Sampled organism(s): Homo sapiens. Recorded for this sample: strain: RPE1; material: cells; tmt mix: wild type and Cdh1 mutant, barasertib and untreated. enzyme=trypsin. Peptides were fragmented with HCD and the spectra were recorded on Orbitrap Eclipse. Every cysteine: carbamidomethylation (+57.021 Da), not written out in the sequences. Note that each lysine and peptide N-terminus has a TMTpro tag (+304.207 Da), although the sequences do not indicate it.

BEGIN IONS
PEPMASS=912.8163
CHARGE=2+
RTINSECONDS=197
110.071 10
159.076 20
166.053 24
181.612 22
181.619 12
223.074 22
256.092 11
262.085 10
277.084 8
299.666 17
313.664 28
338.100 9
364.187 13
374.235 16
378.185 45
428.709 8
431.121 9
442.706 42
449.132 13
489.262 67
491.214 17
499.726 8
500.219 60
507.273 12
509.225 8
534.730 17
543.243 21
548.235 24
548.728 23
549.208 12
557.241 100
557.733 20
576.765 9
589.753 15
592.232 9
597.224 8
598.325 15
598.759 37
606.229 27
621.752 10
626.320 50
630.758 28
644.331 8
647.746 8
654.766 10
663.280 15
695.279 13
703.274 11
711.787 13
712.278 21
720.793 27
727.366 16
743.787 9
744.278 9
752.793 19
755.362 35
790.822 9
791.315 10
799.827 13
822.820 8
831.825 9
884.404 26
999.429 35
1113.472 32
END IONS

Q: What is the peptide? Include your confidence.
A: S[Phospho]DHEEDNM[Oxidation]EDGM[Oxidation]
Probability correct: 0.99

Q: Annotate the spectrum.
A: {"y1": 166.053, "y2": 223.074, "y3": 338.100, "b6²⁺": 549.208, "b7²⁺": 606.229, "y2-CH4SO": 159.076, "y4-H2O": 449.132, "b2-H3PO4": 489.262, "b3-H3PO4": 626.320, "b4-H3PO4": 755.362, "b5-H3PO4": 884.404, "b6-H3PO4": 999.429, "b6-H3PO4²⁺": 500.219, "b7-H3PO4": 1113.472, "b7-H3PO4²⁺": 557.241, "b7-H2O²⁺": 597.224, "b8-H3PO4²⁺": 630.758, "b9-H3PO4²⁺": 695.279, "b10-H3PO4²⁺": 752.793, "int(NM[Oxidation])": 262.085, "int(M[Oxidation]E)": 277.084, "immonium H": 110.071}

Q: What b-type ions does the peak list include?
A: b6 and b7.

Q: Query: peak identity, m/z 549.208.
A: Identity of m/z 549.208: b6²⁺ - the first 6 residues (SDHEED), charge 2+.

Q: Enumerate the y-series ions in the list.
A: y1, y2 and y3.